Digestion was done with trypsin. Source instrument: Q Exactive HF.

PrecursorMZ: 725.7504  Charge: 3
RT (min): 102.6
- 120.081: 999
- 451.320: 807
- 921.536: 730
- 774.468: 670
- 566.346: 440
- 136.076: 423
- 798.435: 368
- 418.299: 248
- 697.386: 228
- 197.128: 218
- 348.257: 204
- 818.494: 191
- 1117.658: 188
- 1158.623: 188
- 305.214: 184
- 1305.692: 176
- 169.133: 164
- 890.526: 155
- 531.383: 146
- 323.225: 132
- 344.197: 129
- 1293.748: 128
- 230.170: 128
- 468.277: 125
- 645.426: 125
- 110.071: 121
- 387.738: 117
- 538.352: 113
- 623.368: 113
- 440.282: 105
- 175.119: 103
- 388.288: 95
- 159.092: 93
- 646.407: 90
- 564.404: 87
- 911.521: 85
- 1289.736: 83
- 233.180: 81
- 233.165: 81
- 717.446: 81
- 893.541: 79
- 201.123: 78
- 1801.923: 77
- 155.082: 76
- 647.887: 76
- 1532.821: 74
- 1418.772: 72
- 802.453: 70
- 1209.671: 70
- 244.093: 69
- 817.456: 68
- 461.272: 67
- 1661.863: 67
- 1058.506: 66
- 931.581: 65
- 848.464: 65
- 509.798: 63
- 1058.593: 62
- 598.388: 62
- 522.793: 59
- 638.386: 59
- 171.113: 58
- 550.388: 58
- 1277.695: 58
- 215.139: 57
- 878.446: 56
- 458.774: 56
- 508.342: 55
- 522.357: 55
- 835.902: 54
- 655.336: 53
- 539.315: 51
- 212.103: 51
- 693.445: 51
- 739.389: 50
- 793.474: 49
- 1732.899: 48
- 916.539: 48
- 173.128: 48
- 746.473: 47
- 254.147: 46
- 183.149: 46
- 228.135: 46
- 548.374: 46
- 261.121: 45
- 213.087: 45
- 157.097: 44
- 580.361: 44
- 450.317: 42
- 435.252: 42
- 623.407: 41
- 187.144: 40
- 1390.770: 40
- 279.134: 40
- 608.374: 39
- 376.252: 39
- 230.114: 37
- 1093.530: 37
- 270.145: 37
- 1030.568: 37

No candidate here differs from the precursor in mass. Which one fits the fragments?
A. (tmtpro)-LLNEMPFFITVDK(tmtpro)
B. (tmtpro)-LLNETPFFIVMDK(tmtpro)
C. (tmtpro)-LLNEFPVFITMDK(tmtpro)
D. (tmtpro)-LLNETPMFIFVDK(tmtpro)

C. Ion matches (b and y): 7 for A, 7 for B, 12 for C and 6 for D.

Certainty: almost certain
Fragment assignments:
* 120.081 = F immonium
* 451.320 = y1
* 921.536 = b5
* 774.468 = b4
* 566.346 = y2
* 798.435 = y4
* 418.299 = b1
* 697.386 = y3
* 197.128 = internal PV
* 1117.658 = b7
* 305.214 = cleaved tag
* 169.133 = internal PV-CO
* 531.383 = b2
* 344.197 = internal FPV
* 645.426 = b3
* 911.521 = y5
* 893.541 = a5
* 244.093 = internal NE
* 1058.593 = y6
* 215.139 = internal IT
* 746.473 = a4
* 228.135 = internal LN
* 187.144 = internal IT-CO